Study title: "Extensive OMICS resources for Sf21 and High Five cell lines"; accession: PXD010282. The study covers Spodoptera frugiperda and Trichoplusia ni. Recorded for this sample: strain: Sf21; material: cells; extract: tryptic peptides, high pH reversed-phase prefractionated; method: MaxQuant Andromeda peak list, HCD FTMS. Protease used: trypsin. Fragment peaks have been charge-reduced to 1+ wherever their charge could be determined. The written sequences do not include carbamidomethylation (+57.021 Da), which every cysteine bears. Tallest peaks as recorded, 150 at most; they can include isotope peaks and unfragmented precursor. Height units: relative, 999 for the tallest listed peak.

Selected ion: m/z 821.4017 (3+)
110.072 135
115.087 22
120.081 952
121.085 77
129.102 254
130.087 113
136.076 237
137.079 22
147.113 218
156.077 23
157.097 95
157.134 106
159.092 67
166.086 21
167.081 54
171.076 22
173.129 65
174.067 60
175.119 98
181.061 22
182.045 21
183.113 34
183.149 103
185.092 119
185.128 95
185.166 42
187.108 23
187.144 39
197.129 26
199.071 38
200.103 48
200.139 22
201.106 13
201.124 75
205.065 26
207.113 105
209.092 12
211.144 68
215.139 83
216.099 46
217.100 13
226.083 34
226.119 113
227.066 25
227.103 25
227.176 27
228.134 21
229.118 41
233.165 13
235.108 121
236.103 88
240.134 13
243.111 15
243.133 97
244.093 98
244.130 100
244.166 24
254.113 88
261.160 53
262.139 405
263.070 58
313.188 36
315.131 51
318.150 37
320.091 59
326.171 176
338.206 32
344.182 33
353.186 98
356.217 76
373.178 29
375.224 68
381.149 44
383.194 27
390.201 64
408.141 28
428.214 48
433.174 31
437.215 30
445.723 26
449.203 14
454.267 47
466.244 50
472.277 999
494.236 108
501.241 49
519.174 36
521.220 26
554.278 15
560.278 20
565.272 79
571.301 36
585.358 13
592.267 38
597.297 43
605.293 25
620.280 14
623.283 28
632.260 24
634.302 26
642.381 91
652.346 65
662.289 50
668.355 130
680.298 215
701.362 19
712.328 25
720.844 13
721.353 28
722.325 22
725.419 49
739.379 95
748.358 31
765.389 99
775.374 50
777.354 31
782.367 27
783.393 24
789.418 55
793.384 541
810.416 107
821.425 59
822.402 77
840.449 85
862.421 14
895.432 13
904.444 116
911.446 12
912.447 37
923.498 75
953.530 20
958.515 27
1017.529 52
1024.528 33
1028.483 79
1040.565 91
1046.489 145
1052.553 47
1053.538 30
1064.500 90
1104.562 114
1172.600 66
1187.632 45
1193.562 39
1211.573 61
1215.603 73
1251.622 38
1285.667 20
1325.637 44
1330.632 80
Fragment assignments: 147.113 is y1 +K; 262.139 is y2 +D; 375.224 is y3 +L; 472.277 is y4 +P; 585.358 is y5 +L; 642.381 is y6 +G; 789.418 is y7 +M(ox); 904.444 is y8 +D; 1017.529 is y9 +L; 1104.562 is y10 +S; 1251.622 is y11 +F; 783.393 is y21+++; 244.093 is b3 +GGE; 381.149 is b4 +H; 494.236 is b5 +L; 565.272 is b6 +A; 680.298 is b7 +D; 793.384 is b8 +L; 445.723 is b9++ +P; 1064.500 is b11 +SS; 1211.573 is b12 +F; 129.102 is y1-H2O; 130.087 is y1-NH3; 244.130 is y2-H2O; 454.267 is y4-H2O; 725.419 is y7-CH4SO; 840.449 is y8-CH4SO; 953.530 is y9-CH4SO; 1040.565 is y10-CH4SO; 1187.632 is y11-CH4SO; 226.083 is b3-H2O; 662.289 is b7-H2O; 775.374 is b8-H2O; 1046.489 is b11-H2O; 1193.562 is b12-H2O; 216.099 is a3; 466.244 is a5; 765.389 is a8; 157.097 is internal PS-CO; 157.134 is internal LA-CO; 167.081 is internal PS-H2O; 173.129 is internal SL-CO; 183.113 is internal SL-H2O; 183.149 is internal LP-CO; 185.092 is internal PS; 185.128 is internal LA; 201.124 is internal SL; 205.065 is internal M(ox)G; 207.113 is internal SF-CO; 211.144 is internal LP; 229.118 is internal DL; 235.108 is internal SF; 263.070 is internal DM(ox); 318.150 is internal M(ox)GL; 320.091 is internal DM(ox)G; 326.171 is internal DLP; 433.174 is internal LDM(ox)G; 437.215 is internal GEHL; 110.072 is imm H; 120.081 is imm F; 121.085 is imm F iso1; 217.100 is a3 iso1
Best match: GGEHLADLPSSFFSLDM(ox)GLPLDK - 99%
Modifications: oxidation on M17; Formula: C110H168N26O36S; Calculated monoisotopic mass: 2461.1835 Da; Error: -0.1 ppm; Cleavages seen: 20 of 22; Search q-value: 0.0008; Observed mass: 2461.183 Da